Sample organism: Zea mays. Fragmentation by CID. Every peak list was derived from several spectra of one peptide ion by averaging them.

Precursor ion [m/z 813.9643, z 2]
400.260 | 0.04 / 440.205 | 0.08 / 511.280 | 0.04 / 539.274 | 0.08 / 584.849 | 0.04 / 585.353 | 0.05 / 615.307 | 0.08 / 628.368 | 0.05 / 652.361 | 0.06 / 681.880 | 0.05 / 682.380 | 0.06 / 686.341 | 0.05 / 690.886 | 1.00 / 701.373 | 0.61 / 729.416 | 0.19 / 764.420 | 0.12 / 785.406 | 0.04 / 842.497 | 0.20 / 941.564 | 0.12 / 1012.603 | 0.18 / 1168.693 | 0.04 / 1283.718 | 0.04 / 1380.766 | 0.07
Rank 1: VFPN(+0.98)GVAVITLDRPK (confident)
PTMs: deamidation on N4
Molecular formula: C75H123N19O21
Residues whose order the peaks leave open: G5-V6, L11-D12, R13-K15
Fragment assignments:
400.26	y3
440.21	internal-PN(+0.98)GVA
539.27	internal-PN(+0.98)GVAV
584.85	y11++
585.35	y11++ iso1
615.31	b6
628.37	y5
681.88	y13-H2O++
682.38	y13-NH3++
686.34	b7
690.89	y13++
729.42	y6
764.42	y14++
785.41	b8
842.50	y7
941.56	y8
1012.60	y9
1168.69	y11
1283.72	y12
1380.77	y13